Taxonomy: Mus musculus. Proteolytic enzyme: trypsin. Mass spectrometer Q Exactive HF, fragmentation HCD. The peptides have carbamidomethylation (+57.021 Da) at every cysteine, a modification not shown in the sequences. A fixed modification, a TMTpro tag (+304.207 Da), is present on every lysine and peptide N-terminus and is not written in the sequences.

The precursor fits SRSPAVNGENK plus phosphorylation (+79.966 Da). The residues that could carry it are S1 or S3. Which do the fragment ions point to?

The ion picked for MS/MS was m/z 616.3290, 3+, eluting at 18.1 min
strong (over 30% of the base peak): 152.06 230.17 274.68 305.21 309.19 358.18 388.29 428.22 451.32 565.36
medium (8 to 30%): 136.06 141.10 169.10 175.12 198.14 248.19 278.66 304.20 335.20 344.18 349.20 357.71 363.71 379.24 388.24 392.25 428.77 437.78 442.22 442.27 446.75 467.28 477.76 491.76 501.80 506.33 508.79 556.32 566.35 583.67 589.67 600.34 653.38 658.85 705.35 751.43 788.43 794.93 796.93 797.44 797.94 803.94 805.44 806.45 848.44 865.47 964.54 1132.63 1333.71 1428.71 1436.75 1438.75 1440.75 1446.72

There is a fit between b(2)^2+ at 274.68 and b(1) at 392.25 and S3, and none between b(2)^2+ at 274.68 and b(1) at 392.25 and S1. The site is S3, and the peptide is written SRS(+79.97)PAVNGENK.

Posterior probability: 0.99
Explained peaks: y(1) at 451.32 | y(2) at 565.36 | y(4) at 751.43 | y(5) at 865.47 | y(6) at 964.54 | y(8) at 1132.63 | b(1) at 392.25 | b(2)^2+ at 274.68 | b(3)^2+ at 358.18 | b(5)^2+ at 442.22 | b(6)^2+ at 491.76 | y(5)-NH3 at 848.44 | b(3)-H3PO4^2+ at 309.19 | b(4)-H3PO4^2+ at 357.71 | precursor-H3PO4^3+ at 583.67 | whole tag at 305.21